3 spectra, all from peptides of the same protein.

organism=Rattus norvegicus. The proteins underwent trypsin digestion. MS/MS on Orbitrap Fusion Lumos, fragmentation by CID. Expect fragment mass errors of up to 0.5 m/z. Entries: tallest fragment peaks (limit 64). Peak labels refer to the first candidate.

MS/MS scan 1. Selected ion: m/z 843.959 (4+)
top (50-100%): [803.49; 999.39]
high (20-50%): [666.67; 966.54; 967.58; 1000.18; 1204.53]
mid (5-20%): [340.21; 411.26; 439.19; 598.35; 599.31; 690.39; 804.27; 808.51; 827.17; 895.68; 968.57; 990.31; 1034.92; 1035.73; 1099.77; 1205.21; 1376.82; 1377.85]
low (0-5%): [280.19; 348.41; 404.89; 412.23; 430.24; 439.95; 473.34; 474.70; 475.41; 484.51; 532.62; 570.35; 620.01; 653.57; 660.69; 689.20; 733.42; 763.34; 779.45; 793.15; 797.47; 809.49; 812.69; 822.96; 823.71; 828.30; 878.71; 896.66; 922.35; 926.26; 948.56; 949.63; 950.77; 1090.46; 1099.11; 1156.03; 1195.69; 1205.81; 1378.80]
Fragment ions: 473.34 -> y_2 | 620.01 -> y_7++ | 999.39 -> y_15++ | 666.67 -> y_15+++ | 1034.92 -> y_16++ | 1099.11 -> y_17++ | 1204.53 -> y_19++ | 803.49 -> y_19+++ | 430.24 -> b_2 | 598.35 -> b_4 | 808.51 -> b_6 | 966.54 -> b_8 | 1376.82 -> b_12 | 895.68 -> b_17++ | 812.69 -> y_3-H2O | 948.56 -> b_8-H2O | 599.31 -> b_4 13C | 1377.85 -> b_12 13C
Best match: [TMT6plex]-EAPAPISAPLEAPGSATTEDVGDHK[TMT6plex]PK[TMT6plex]
Posterior probability: 0.99

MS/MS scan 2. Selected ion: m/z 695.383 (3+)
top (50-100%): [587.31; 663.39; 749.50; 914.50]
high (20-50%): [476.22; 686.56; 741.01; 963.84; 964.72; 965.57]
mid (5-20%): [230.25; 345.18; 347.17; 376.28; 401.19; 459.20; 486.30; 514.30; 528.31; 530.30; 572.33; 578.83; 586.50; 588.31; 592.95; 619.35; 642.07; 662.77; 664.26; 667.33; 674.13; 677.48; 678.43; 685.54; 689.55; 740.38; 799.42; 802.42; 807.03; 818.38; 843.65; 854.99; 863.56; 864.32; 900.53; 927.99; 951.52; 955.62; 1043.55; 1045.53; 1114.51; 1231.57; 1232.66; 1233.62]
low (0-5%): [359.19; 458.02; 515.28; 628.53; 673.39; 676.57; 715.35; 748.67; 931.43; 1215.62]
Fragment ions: 376.28 -> y_1 | 619.35 -> y_3 | 900.53 -> y_6 | 642.07 -> y_9++ | 685.54 -> y_10++ | 749.50 -> y_11++ | 807.03 -> y_12++ | 863.56 -> y_13++ | 359.19 -> b_1 | 587.31 -> b_3 | 715.35 -> b_4 | 802.42 -> b_5 | 528.31 -> b_7++ | 592.95 -> b_8++ | 740.38 -> y_11-H2O++ | 689.55 -> parent-H2O+++ | 588.31 -> b_3 13C
Best match: [TMT6plex]-ELDQSPREPALNEK[TMT6plex]
Posterior probability: 0.99

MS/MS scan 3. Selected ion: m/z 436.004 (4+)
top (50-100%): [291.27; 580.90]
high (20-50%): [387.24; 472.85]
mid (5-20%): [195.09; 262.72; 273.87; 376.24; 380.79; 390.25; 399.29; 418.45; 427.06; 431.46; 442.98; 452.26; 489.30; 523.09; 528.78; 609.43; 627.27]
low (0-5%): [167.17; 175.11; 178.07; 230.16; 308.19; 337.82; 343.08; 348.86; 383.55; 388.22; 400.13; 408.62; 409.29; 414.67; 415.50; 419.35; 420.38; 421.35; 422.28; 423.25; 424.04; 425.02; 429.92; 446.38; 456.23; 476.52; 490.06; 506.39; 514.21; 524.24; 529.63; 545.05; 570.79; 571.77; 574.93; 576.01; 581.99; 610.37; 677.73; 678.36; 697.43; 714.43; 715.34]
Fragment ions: 273.87 -> y_2 | 387.24 -> y_3 | 291.27 -> y_5++ | 399.29 -> y_7++ | 472.85 -> b_4++ | 609.43 -> b_7++ | 677.73 -> b_8++ | 390.25 -> y_7-H2O++ | 580.90 -> b_6++ or y_5 | 388.22 -> y_3 13C
Best match: [TMT6plex]-IEK[TMT6plex]DTDGHLVR
Posterior probability: 0.99

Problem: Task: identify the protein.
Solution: Na(+)/H(+) exchange regulatory cofactor NHE-RF3 (Pdzk1, Q9JJ40).

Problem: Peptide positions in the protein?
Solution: IEKDTDGHLVR (26-36), ELDQSPREPALNEK (104-117), EAPAPISAPLEAPGSATTEDVGDHKPK (351-377).

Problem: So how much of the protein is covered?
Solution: 52 of the 523 residues, or 10%.